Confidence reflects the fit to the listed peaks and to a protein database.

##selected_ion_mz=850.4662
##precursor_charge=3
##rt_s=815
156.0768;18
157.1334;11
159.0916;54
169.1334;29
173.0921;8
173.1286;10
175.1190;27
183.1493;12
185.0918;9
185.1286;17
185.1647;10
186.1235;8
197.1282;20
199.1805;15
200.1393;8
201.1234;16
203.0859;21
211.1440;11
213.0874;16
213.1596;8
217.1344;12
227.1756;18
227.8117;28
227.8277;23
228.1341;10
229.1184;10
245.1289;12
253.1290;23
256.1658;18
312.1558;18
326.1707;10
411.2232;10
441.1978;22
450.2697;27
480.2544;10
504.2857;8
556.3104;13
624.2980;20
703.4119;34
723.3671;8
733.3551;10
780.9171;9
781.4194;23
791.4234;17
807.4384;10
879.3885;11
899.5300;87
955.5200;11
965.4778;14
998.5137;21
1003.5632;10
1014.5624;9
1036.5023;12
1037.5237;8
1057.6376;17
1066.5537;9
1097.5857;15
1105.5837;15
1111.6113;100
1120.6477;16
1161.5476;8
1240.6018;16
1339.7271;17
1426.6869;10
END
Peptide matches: {"IAAIADSVEQVIDIPDPVGTTVLGR": "strong, 90%"}
Mods: none
Chemical formula: C112H189N29O38
Theoretical neutral mass: 2548.3748 Da
Share of listed intensity explained: 39%
Assignments:
157.1334 → a2
175.1190 → y1
185.1286 → b2
256.1658 → b3
312.1558 → internal DPV
326.1707 → internal DIP
441.1978 → internal DIPD
450.2697 → y9^2
556.3104 → y11^2
703.4119 → y7
899.5300 → y9
998.5137 → b10
1014.5624 → y10
1097.5857 → b11
1111.6113 → y11
1339.7271 → y13

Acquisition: The sample: material: bacterial colonies isolated from retail chicken meat; medium: selective agar, microaerobic, 37 °C; extract: whole-cell lysate, in-gel trypsin digest. The peptides result from digestion with trypsin. Acquisition instrument: Orbitrap Exploris 240.